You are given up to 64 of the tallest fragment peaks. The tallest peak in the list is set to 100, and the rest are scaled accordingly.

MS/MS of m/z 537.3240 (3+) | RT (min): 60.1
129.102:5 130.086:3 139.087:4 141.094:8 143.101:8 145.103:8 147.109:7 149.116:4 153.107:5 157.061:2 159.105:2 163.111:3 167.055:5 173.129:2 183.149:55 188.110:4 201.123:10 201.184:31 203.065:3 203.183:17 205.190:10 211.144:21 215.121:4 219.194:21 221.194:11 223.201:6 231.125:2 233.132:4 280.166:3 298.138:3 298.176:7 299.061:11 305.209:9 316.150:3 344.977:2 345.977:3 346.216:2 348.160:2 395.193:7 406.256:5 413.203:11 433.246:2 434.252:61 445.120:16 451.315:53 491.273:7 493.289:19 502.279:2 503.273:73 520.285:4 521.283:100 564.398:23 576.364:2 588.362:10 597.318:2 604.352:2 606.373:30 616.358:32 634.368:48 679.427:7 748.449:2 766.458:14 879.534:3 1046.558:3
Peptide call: [iTRAQ8plex]-ESIPLSDLK[iTRAQ8plex] (0.99)
Modifications: an iTRAQ 8-plex tag on the N-terminus and an iTRAQ 8-plex tag on K9; Molecular formula: C58[13C]14H124N16[15N]2O22; Precursor mass error: -2.9 ppm; Share of listed intensity explained: 71%; Bonds covered: 8 of 8
What each peak is: 451.315 y1, 564.398 y2, 679.427 y3, 766.458 y4, 879.534 y5, 434.252 b1, 521.283 b2, 634.368 b3, 1046.558 b7, 748.449 y4-H2O, 503.273 b2-H2O, 616.358 b3-H2O, 406.256 a1, 493.289 a2, 606.373 a3, 173.129 SI-CO internal, 183.149 IP-CO internal, 201.123 SI internal, 203.065 SD internal, 211.144 IP internal, 280.166 SIP-H2O internal, 298.138 LSD-H2O internal, 298.176 SIP internal, 316.150 LSD internal, 413.203 PLSD internal, 305.209 intact tag

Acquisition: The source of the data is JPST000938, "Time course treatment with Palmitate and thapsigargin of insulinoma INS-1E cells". Species sampled: Rattus rattus. Sample conditions: material: INS-1E insulinoma cells; strain: INS-1E. Protein digestion was performed with trypsin. Spectra were acquired by HCD fragmentation; the instrument was LTQ Orbitrap Velos.